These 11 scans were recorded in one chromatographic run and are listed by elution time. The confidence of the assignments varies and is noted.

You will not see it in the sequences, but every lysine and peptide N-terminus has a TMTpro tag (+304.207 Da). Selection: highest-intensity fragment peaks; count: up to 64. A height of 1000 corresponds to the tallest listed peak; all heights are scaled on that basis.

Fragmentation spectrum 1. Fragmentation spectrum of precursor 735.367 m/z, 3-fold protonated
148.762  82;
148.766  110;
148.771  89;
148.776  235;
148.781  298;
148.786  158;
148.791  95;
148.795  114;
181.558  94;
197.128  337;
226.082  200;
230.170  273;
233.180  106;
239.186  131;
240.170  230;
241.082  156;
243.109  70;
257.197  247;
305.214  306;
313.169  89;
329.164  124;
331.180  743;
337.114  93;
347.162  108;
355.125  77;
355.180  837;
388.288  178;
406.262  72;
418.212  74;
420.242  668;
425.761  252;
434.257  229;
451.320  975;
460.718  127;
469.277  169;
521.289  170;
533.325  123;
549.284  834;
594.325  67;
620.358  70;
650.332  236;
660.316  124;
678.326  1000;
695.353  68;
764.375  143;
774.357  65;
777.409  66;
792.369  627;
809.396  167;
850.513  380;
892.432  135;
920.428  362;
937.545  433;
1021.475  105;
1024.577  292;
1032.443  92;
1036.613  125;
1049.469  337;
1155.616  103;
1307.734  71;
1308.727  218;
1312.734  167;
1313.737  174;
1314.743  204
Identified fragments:
m/z 678.326: b3
m/z 451.320: y1
m/z 549.284: b2
m/z 420.242: b1
m/z 792.369: b4
m/z 305.214: intact tag
m/z 650.332: a3
m/z 521.289: a2
m/z 764.375: a4
m/z 660.316: b3-H2O
m/z 774.357: b4-H2O
Peptide call: DEENGEDRDTASEK via the M+1 peak
Match probability: 30%

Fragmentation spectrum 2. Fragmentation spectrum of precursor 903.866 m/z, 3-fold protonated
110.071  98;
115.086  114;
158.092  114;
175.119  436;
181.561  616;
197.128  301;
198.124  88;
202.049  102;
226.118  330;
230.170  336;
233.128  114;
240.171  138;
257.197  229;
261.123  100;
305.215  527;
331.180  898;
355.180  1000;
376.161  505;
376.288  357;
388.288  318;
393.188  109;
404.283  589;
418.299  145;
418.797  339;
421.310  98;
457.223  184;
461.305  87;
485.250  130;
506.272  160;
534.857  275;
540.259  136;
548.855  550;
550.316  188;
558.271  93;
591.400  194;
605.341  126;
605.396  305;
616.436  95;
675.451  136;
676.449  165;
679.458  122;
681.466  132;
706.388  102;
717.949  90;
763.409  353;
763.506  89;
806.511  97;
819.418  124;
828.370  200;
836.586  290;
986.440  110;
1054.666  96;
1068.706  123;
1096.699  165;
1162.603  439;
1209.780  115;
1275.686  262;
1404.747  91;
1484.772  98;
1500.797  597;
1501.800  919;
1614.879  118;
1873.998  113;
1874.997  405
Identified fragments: no assignments
Peptide call: no peptide assigned

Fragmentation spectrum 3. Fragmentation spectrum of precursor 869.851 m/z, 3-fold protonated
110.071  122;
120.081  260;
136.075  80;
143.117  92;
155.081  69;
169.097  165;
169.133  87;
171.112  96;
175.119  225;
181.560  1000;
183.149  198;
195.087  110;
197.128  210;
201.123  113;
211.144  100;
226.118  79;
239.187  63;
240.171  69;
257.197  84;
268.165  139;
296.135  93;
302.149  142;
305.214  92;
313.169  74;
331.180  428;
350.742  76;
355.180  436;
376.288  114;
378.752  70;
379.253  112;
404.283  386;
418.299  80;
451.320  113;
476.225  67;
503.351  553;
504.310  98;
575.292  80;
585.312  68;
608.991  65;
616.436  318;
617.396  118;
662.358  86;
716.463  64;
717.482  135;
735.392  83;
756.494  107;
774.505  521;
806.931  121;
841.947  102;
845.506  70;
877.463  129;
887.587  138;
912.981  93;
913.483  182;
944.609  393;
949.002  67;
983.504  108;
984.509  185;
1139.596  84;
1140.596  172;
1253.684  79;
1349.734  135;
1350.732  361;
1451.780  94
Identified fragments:
m/z 503.351: b2
m/z 774.505: b5
m/z 944.609: b7
m/z 404.283: b1
m/z 1350.732: y12 M+1
m/z 616.436: b3
m/z 175.119: y1
m/z 984.509: y8 M+1
m/z 1140.596: y10 M+1
m/z 268.165: internal PLG
m/z 887.587: b6
m/z 1349.734: y12
m/z 717.482: b4
m/z 110.071: imm H
m/z 376.288: a1
m/z 983.504: y8
m/z 756.494: b5-H2O
m/z 296.135: internal GTH
m/z 305.214: intact tag
m/z 1139.596: y10
m/z 575.292: y4
m/z 476.225: y3
Peptide call: VVITGIGLVTPLGVGTHLVWDR via the M+1 peak
Match probability: 99%
Elemental formula: C115[13C]7H201N29[15N]2O31
Calculated monoisotopic mass: 2605.5280 Da
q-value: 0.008

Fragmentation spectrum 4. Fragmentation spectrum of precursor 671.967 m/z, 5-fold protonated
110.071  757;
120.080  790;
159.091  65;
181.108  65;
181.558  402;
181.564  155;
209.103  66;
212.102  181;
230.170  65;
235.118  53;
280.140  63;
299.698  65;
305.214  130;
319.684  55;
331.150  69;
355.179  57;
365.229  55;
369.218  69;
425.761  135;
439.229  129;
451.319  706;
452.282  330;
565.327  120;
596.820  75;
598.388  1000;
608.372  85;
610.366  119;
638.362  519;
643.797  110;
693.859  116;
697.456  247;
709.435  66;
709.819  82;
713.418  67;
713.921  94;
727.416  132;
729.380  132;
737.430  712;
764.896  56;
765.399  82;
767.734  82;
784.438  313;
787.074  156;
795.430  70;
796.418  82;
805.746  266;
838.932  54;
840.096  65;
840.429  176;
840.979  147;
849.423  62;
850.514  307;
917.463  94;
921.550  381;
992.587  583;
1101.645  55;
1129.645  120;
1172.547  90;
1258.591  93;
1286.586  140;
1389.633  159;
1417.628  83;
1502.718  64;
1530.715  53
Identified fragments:
m/z 598.388: y2
m/z 120.080: imm F
m/z 110.071: imm H
m/z 737.430: b3
m/z 451.319: y1
m/z 992.587: b6
m/z 638.362: b2
m/z 921.550: b5
m/z 452.282: b1
m/z 784.438: b11^2
m/z 850.514: b4
m/z 805.746: b20^3
m/z 697.456: y3
m/z 212.102: internal PN
m/z 840.979: b12^2
m/z 727.416: b10^2
m/z 729.380: y11^2
m/z 305.214: intact tag
m/z 439.229: internal PNLN
m/z 1129.645: b7
m/z 565.327: b7^2
m/z 610.366: a2
m/z 693.859: y10^2
m/z 767.734: b18^3
m/z 765.399: y12^2 M+1
m/z 596.820: y8^2
m/z 709.435: a3
m/z 209.103: internal AH
m/z 159.091: imm W
m/z 181.108: internal AH-CO
m/z 299.698: y2^2
m/z 280.140: internal AAH
m/z 849.423: b21^3
m/z 764.896: y12^2
m/z 1101.645: a7
m/z 235.118: internal HP
Peptide call: FWVLAAHPNLNLFAAGHDGGMIVFK with a sodium ion in place of a proton (+21.982 Da); the site is not settled
Match probability: 90%

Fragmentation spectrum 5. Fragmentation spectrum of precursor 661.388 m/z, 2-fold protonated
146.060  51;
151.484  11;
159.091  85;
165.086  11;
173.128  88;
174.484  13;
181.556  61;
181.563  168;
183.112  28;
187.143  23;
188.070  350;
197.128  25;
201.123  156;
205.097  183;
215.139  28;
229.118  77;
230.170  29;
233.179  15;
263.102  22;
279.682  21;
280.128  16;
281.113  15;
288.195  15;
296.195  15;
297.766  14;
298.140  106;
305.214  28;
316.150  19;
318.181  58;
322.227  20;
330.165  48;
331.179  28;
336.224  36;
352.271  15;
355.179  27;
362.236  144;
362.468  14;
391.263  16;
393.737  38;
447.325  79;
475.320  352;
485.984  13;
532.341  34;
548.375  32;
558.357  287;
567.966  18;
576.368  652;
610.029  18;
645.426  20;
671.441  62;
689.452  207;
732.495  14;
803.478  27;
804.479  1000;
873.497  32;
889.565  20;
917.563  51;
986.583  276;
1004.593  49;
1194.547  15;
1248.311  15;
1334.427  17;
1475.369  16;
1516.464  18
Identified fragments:
m/z 804.479: b5
m/z 576.368: b3
m/z 475.320: b2
m/z 558.357: b3-H2O
m/z 986.583: b7-H2O
m/z 689.452: b4
m/z 205.097: y1
m/z 201.123: internal IS
m/z 362.236: b1
m/z 298.140: internal DIS-H2O
m/z 173.128: internal IS-CO
m/z 159.091: imm W
m/z 447.325: a2
m/z 229.118: internal ID
m/z 671.441: b4-H2O
m/z 318.181: y2
m/z 917.563: b6
m/z 1004.593: b7
m/z 330.165: internal TID
m/z 548.375: a3
m/z 183.112: internal IS-H2O
m/z 215.139: internal IT
m/z 305.214: intact tag
m/z 197.128: internal IT-H2O
m/z 187.143: internal IT-CO
m/z 889.565: a6
m/z 316.150: internal DIS
Peptide call: GITIDISLW
Match probability: 99%
Elemental formula: C56[13C]7H101N11[15N]2O17
Calculated monoisotopic mass: 1320.7614 Da

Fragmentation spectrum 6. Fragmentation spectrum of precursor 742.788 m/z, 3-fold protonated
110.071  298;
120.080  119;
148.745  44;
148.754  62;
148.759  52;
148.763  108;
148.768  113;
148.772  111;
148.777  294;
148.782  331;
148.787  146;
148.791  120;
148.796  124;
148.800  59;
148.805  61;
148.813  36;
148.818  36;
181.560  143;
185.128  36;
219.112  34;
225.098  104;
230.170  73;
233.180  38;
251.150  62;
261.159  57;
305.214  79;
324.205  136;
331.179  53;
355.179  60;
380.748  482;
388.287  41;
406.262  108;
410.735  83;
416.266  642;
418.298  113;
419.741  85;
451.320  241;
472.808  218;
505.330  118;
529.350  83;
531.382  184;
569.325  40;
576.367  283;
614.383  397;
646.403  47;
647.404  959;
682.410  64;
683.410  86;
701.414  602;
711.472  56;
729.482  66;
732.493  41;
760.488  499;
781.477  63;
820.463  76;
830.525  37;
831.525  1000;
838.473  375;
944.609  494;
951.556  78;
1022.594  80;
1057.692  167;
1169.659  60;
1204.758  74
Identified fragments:
m/z 831.525: b6
m/z 647.404: b4
m/z 701.414: y3
m/z 760.488: b5
m/z 944.609: b7
m/z 614.383: y2
m/z 838.473: y4
m/z 110.071: imm H
m/z 576.367: b3
m/z 451.320: y1
m/z 1057.692: b8
m/z 120.080: imm F
m/z 505.330: b2
m/z 406.262: b1
m/z 225.098: internal HS
m/z 683.410: y3-H2O
m/z 419.741: y4^2
m/z 410.735: y4-H2O^2
m/z 1022.594: y6
m/z 305.214: intact tag
m/z 951.556: y5
m/z 820.463: y4-H2O
m/z 1204.758: b9
m/z 781.477: y11-H2O^2
m/z 251.150: internal IH
m/z 1169.659: y7
m/z 261.159: internal LF
m/z 732.493: a5
m/z 185.128: internal AL
m/z 219.112: internal FA
Peptide call: TVAALALLFAIHSYK
Match probability: 99%
Elemental formula: C94[13C]14H174N20[15N]4O25
Calculated monoisotopic mass: 2225.3433 Da
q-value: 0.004

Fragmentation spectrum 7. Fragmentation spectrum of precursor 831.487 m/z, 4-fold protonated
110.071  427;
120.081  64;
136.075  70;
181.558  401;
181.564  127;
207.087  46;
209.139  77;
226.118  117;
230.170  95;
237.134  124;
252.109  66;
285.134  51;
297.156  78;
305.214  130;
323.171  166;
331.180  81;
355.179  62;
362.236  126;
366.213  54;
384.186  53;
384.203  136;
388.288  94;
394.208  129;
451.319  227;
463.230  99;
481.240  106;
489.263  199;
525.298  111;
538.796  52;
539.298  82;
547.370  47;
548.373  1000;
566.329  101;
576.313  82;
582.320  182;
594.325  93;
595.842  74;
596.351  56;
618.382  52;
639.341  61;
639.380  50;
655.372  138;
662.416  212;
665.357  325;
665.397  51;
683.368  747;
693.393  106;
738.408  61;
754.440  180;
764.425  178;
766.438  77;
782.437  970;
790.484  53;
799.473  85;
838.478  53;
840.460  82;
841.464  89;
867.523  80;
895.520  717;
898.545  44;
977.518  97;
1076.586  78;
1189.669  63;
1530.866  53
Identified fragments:
m/z 548.373: y2
m/z 782.437: b5
m/z 683.368: b4
m/z 895.520: b6
m/z 110.071: imm H
m/z 665.357: b4-H2O
m/z 451.319: y1
m/z 662.416: y3
m/z 582.320: b3
m/z 754.440: a5
m/z 764.425: b5-H2O
m/z 323.171: internal PPQ
m/z 655.372: a4
m/z 384.203: internal VFH
m/z 305.214: intact tag
m/z 394.208: internal PPQA
m/z 362.236: b1
m/z 237.134: internal HV
m/z 226.118: internal PQ
m/z 525.298: b2
m/z 481.240: internal PPQAS
m/z 594.325: internal PPQASL
m/z 799.473: y4
m/z 867.523: a6
m/z 297.156: internal PQA
m/z 209.139: internal HV-CO
m/z 136.075: imm Y
m/z 252.109: internal HN
m/z 120.081: imm F
m/z 384.186: internal PQAS
m/z 285.134: internal FH
m/z 898.545: y5
Peptide call: GYGTVIPPQASLVFHVLLIDVHNPK
Match probability: 90%
Elemental formula: C144[13C]14H250N34[15N]4O39
Calculated monoisotopic mass: 3321.9098 Da
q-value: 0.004

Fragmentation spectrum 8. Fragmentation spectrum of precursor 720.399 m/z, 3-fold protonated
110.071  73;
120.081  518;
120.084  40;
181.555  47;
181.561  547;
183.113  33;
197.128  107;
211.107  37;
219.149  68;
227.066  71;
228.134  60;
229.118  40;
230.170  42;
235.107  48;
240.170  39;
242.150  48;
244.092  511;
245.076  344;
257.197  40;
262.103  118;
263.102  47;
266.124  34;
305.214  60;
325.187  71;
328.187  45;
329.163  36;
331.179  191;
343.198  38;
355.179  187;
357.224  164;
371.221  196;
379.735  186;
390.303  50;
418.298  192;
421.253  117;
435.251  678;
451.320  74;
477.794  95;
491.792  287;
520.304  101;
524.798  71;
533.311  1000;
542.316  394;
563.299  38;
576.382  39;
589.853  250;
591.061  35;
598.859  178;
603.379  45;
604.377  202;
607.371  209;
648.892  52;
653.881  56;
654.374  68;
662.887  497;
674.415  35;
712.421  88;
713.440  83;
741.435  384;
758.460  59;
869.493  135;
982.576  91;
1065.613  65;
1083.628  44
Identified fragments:
m/z 533.311: b6-H2O^2
m/z 435.251: b4^2
m/z 120.081: imm F
m/z 244.092: y2-H2O
m/z 662.887: b8^2
m/z 542.316: b6^2
m/z 741.435: b3
m/z 245.076: y2-NH3
m/z 491.792: b5^2
m/z 589.853: b7-H2O^2
m/z 604.377: b2
m/z 371.221: b3^2
m/z 418.298: b1
m/z 598.859: b7^2
m/z 869.493: b4
m/z 262.103: y2
m/z 982.576: b5
m/z 712.421: b9^2
m/z 713.440: a3
m/z 110.071: imm H
m/z 325.187: internal QLT-H2O
m/z 654.374: b8-NH3^2
m/z 1065.613: b6-H2O
m/z 228.134: internal QV
m/z 305.214: intact tag
m/z 653.881: b8-H2O^2
m/z 390.303: a1
m/z 242.150: internal QL
m/z 235.107: internal DF-CO
m/z 263.102: internal DF
m/z 328.187: internal VLD
m/z 1083.628: b6
m/z 229.118: internal LD
m/z 576.382: a2
m/z 343.198: internal QLT
m/z 266.124: internal HQ
Peptide call: LWHQLTLQVLDFVQD
Match probability: 99%
Elemental formula: C95[13C]7H156N22[15N]2O27
Calculated monoisotopic mass: 2158.1747 Da
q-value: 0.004

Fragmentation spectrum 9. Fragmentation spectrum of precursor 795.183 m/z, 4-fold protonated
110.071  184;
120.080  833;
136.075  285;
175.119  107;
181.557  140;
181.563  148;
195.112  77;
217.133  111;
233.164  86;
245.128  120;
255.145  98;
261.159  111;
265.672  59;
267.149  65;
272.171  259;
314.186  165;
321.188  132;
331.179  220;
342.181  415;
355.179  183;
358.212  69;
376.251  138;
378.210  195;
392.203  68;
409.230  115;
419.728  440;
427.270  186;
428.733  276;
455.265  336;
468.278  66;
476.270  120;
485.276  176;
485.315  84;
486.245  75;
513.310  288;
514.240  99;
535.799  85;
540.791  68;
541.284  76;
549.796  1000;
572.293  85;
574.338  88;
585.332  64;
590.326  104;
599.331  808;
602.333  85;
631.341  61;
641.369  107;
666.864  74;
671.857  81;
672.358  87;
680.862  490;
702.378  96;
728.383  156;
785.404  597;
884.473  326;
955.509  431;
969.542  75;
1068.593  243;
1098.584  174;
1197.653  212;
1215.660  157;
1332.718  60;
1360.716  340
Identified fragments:
m/z 549.796: b7^2
m/z 120.080: imm F
m/z 599.331: b8^2
m/z 785.404: y7
m/z 680.862: b9^2
m/z 419.728: b5-H2O^2
m/z 955.509: y9
m/z 342.181: internal PPF
m/z 1360.716: b9
m/z 455.265: internal PPFL
m/z 884.473: y8
m/z 513.310: b2
m/z 136.075: imm Y
m/z 428.733: b5^2
m/z 272.171: y2
m/z 1068.593: y10
m/z 1197.653: b8
m/z 378.210: b4^2
m/z 110.071: imm H
m/z 485.276: b6^2
m/z 1098.584: b7
m/z 1215.660: y11
m/z 728.383: y6
m/z 376.251: b1
m/z 321.188: b3^2
m/z 245.128: internal PF
m/z 476.270: b6-H2O^2
m/z 409.230: y3
m/z 261.159: internal FL
m/z 217.133: internal PF-CO
m/z 175.119: y1
m/z 641.369: b3
m/z 590.326: b8-H2O^2
m/z 255.145: y2-NH3
m/z 672.358: b9-H2O^2 M+1
m/z 233.164: internal FL-CO
m/z 572.293: y4
m/z 602.333: internal PPFLF
m/z 485.315: a2
m/z 671.857: b9-H2O^2
m/z 195.112: internal PP
m/z 541.284: b7-NH3^2
m/z 969.542: b6
m/z 358.212: internal PFL
m/z 392.203: y3-NH3
m/z 540.791: b7-H2O^2
m/z 1332.718: a9
Peptide call: AHQNTLEVYPPFLFFLAVGGVYHPR via the M+1 peak
Match probability: 99%
Elemental formula: C147[13C]7H223N35[15N]2O36
Calculated monoisotopic mass: 3175.6932 Da
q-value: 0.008

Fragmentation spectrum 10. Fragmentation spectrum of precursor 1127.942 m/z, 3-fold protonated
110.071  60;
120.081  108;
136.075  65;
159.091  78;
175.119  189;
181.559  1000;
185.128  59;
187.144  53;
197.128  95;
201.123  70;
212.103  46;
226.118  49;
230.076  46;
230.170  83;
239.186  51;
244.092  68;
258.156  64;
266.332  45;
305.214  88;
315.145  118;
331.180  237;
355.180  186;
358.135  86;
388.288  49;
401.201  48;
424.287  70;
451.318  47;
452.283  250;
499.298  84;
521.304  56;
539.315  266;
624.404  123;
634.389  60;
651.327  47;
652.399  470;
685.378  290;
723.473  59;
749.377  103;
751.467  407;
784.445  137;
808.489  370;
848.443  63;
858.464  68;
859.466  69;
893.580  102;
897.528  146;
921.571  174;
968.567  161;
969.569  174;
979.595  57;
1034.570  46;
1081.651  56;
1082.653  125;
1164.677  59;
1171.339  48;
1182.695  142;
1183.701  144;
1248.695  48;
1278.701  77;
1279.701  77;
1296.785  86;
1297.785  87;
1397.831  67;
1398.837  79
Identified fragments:
m/z 652.399: b3
m/z 751.467: b4
m/z 808.489: b5
m/z 685.378: y5-CH4SO
m/z 539.315: b2
m/z 452.283: b1
m/z 175.119: y1
m/z 921.571: b6
m/z 969.569: y8-CH4SO M+1
m/z 968.567: y8-CH4SO
m/z 897.528: y7-CH4SO
m/z 1183.701: y10-CH4SO M+1
m/z 1182.695: y10-CH4SO
m/z 784.445: y6-CH4SO
m/z 1082.653: y9-CH4SO M+1
m/z 624.404: a3
m/z 120.081: imm F
m/z 749.377: y5
m/z 893.580: a6
m/z 305.214: intact tag
m/z 358.135: internal GGQD
m/z 499.298: y4-CH4SO
m/z 159.091: imm W
m/z 1279.701: b10 M+1
m/z 1278.701: b10
m/z 424.287: a1
m/z 258.156: y2-CH4SO
m/z 848.443: y6
m/z 634.389: b3-H2O
m/z 723.473: a4
m/z 521.304: b2-H2O
m/z 1081.651: y9-CH4SO
Peptide call: FSLVGIGGQDLNDGNQTLTLALVWQLM(+15.99)R via the M+2 peak
Match probability: 85%
Elemental formula: C144[13C]7H244N38[15N]2O45S
Calculated monoisotopic mass: 3378.7931 Da

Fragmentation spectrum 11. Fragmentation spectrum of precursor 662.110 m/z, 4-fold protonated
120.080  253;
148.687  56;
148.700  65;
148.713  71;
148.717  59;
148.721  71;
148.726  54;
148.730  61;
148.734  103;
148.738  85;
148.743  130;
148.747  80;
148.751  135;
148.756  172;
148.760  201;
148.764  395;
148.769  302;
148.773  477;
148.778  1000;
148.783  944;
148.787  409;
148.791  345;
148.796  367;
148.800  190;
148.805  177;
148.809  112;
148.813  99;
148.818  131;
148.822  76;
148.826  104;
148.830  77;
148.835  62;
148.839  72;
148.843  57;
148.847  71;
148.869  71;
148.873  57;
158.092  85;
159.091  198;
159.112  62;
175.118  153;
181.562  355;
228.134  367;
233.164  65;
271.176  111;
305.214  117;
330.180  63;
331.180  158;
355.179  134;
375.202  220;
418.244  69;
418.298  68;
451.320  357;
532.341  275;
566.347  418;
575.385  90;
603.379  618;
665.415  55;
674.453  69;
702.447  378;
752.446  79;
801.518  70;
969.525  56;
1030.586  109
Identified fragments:
m/z 603.379: b3
m/z 566.347: y2
m/z 702.447: b4
m/z 451.320: y1
m/z 532.341: b2
m/z 120.080: imm F
m/z 159.091: imm W
m/z 305.214: intact tag
m/z 1030.586: b7
m/z 575.385: a3
m/z 752.446: y4
m/z 801.518: b5
m/z 674.453: a4
m/z 418.298: b1
m/z 665.415: y3
Peptide call: LNAVVNDFWAEISESVDK via the M+1 peak
Match probability: 99%
Elemental formula: C107[13C]14H188N24[15N]4O37
Calculated monoisotopic mass: 2643.4041 Da
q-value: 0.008

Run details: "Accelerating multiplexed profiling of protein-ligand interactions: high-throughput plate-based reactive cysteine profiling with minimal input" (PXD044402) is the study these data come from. Origin (species): Homo sapiens. The sample: strain: HEK293T; material: cell lysate; extract: DBIA-labelled cysteine peptides, streptavidin enrichment. Peptides were produced with trypsin as the protease. For these measurements the instrument was Orbitrap Eclipse and fragmentation was done by HCD.